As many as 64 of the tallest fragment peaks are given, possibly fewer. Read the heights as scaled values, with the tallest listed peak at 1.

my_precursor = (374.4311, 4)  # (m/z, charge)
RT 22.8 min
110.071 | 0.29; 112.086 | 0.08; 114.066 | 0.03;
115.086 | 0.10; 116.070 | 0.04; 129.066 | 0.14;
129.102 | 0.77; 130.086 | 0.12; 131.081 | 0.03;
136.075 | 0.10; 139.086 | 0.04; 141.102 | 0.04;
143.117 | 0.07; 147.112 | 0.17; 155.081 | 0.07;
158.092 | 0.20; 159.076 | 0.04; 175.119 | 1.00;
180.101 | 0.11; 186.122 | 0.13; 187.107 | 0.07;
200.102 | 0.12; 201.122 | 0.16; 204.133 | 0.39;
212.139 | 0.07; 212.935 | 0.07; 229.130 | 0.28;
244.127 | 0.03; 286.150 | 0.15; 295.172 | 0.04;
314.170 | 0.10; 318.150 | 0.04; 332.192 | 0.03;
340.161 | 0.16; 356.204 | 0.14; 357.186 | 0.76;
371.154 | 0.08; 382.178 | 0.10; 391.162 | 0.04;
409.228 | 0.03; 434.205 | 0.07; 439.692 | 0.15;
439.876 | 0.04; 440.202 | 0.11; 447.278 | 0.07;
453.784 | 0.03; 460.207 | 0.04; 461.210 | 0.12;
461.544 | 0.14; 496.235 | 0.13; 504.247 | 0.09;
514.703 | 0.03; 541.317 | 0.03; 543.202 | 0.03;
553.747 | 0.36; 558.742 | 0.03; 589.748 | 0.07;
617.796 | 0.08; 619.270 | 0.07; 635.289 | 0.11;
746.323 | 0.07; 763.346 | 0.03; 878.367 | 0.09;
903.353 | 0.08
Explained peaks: y1-H2O+ (129.102), y2+ (204.133), y9++ (553.747), y4-H2O++ (229.130), y1+ (147.112), y7++ (439.692), y11+++ iso1 (461.544), y8++ (496.235), y2-H2O+ (186.122), y11+++ (461.210), y1-NH3+ (130.086), y5+ (635.289), y6++ (382.178), b4+ (504.247), y7+ (878.367), y10++ (617.796), imm R-NH3 (112.086), y6-NH3+ (746.323), y2-NH3+ (187.107), int(M(ox)KD) (391.162), y5++ (318.150), y6+ (763.346)
Putative peptide: IM(ox)KDLDQC(cam)RDGK (99%)
Modified residues: oxidation on M2 and carbamidomethylation on C8 | Formula: C59H103N19O22S2 | Precursor error: -0.9 ppm | Bond coverage: 9 of 11 | Protein: Protein S100-A10 (S100A10, P60903) | Neutral mass: 1493.695 Da | Order taken from the database: C8-D10

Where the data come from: The sample was taken from Homo sapiens. Sample details: material: lung tissue; clinical group: lung adenocarcinoma tumor; method: nanoLC-MS/MS, Q Exactive Plus, data-dependent, label-free. Digestion: trypsin. Acquired with HCD fragmentation.